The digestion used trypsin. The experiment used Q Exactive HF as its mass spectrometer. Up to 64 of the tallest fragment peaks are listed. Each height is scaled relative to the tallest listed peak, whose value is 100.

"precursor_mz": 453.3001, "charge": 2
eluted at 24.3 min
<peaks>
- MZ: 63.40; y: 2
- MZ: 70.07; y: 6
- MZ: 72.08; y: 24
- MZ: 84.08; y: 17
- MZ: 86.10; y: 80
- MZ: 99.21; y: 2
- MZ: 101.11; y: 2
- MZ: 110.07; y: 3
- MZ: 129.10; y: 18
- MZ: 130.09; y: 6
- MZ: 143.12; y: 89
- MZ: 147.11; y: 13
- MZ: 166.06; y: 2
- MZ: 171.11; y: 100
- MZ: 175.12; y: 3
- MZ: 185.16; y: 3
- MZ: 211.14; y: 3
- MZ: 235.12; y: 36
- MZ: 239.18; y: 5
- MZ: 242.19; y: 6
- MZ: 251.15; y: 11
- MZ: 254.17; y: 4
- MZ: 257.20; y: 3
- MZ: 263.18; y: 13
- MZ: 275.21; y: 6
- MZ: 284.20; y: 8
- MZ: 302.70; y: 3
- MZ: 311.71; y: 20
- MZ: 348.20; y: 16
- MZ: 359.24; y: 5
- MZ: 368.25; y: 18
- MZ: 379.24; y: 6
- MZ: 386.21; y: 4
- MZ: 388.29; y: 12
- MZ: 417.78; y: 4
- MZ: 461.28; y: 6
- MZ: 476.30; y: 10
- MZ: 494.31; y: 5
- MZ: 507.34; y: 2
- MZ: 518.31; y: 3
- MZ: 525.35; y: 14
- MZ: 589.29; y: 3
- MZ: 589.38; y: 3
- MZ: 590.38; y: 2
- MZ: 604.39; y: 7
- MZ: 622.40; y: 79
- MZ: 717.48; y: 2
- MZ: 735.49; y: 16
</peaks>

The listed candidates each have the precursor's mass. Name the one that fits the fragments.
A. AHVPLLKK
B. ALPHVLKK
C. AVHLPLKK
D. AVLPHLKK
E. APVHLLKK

(D)

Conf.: 0.99
Fragment assignments: 70.07 Imm-P, 72.08 Imm-V, 84.08 Imm-K-NH3, 86.10 Imm-L/I, 101.11 Imm-K, 110.07 Imm-H, 129.10 y1-H2O, 130.09 y1-NH3, 143.12 a2, 147.11 y1, 171.11 b2, 211.14 int(LP), 235.12 int(PH), 242.19 int(LK), 251.15 int(HL), 257.20 y2-H2O, 263.18 y4^2+, 275.21 y2, 284.20 b3, 311.71 y5^2+, 348.20 int(LPH), 368.25 y6^2+, 379.24 int(HLK), 388.29 y3, 417.78 y7^2+, 461.28 int(LPHL), 476.30 int(PHLK), 507.34 y4-H2O, 518.31 b5, 525.35 y4, 622.40 y5, 735.49 y6